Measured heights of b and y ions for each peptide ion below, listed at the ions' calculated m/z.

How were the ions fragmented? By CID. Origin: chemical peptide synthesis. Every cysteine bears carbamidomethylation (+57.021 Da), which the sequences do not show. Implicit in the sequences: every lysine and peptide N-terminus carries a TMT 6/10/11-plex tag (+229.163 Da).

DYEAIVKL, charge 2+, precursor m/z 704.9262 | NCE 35
[639.379]=999 b7^2;
[532.831]=420 y7^2;
[637.303]=380 b3;
[588.428]=320 y3;
[772.549]=310 y5;
[821.424]=310 b5;
[489.360]=300 y2;
[1064.655]=230 y7;
[920.493]=220 b6;
[345.197]=190 b1;
[708.340]=140 b4;
[901.592]=130 y6;
[508.260]=100 b2

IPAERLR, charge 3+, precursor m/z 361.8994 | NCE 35
[343.254]=999 b1;
[371.222]=959 y6^2;
[398.748]=769 b5^2;
[222.656]=470 y3^2;
[175.119]=450 y1;
[511.344]=310 b3;
[288.203]=280 y2;
[455.290]=230 b6^2;
[640.387]=180 b4;
[440.307]=140 b2;
[741.437]=70 y6;
[287.177]=50 y4^2;
[444.304]=50 y3;
[322.696]=40 y5^2;
[573.347]=20 y4;
[644.384]=10 y5

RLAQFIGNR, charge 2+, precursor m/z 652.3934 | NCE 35
[1129.668]=999 b8;
[918.516]=981 y8;
[565.338]=579 b8^2;
[386.271]=421 b1;
[805.432]=350 y7;
[958.604]=280 b6;
[479.805]=263 b6^2;
[570.393]=228 b3;
[230.137]=210 y4^2;
[606.336]=210 y5;
[698.451]=193 b4;
[845.519]=193 b5;
[1015.625]=175 b7;
[423.263]=158 b5^2;
[459.267]=140 y4;
[508.316]=140 b7^2;
[346.183]=123 y3;
[499.355]=123 b2;
[734.394]=88 y6;
[349.729]=53 b4^2;
[459.761]=53 y8^2;
[289.162]=35 y2;
[303.672]=35 y5^2

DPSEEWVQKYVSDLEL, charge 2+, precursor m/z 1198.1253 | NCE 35
[1011.515]=999 b13^2;
[1132.578]=519 b15^2;
[860.951]=260 b10^2;
[910.485]=260 b11^2;
[1068.057]=250 b14^2;
[779.419]=140 b9^2;
[1072.515]=90 b7;
[787.367]=80 b5;
[954.001]=80 b12^2;
[973.446]=80 b6;
[345.197]=70 b1;
[658.325]=50 b4;
[1323.736]=40 y9;
[1026.030]=30 y15^2;
[1422.804]=30 y10;
[1557.831]=30 b9;
[1608.883]=30 y11;
[933.988]=20 y13^2;
[1720.895]=20 b10;
[1737.926]=20 y12;
[529.282]=10 b3;
[804.945]=10 y11^2

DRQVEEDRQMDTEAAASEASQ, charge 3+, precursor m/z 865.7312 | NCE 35
[816.386]=999 b11^2;
[1181.543]=719 b19^2;
[1146.024]=579 b18^2;
[758.872]=509 b10^2;
[1037.987]=490 b16^2;
[551.272]=440 b7^2;
[1002.468]=360 b15^2;
[1225.059]=300 b20^2;
[931.431]=240 b13^2;
[966.950]=230 b14^2;
[1081.503]=150 b17^2;
[493.759]=120 b6^2;
[1125.998]=100 y20^2;
[964.422]=90 y10;
[857.468]=80 b5;
[345.197]=70 b1;
[663.294]=70 y7;
[1101.537]=70 b7;
[1210.489]=70 y12;
[629.357]=60 b3;
[1494.649]=50 y14;
[429.238]=40 b5^2;
[805.342]=40 y15^2;
[521.220]=30 y5;
[592.257]=30 y6;
[693.352]=30 b9^2;
[734.332]=30 y8;
[986.510]=30 b6;
[305.146]=20 y3;
[434.188]=20 y4;
[1609.676]=20 y15;
[501.298]=10 b2;
[728.425]=10 b4;
[934.384]=10 y17^2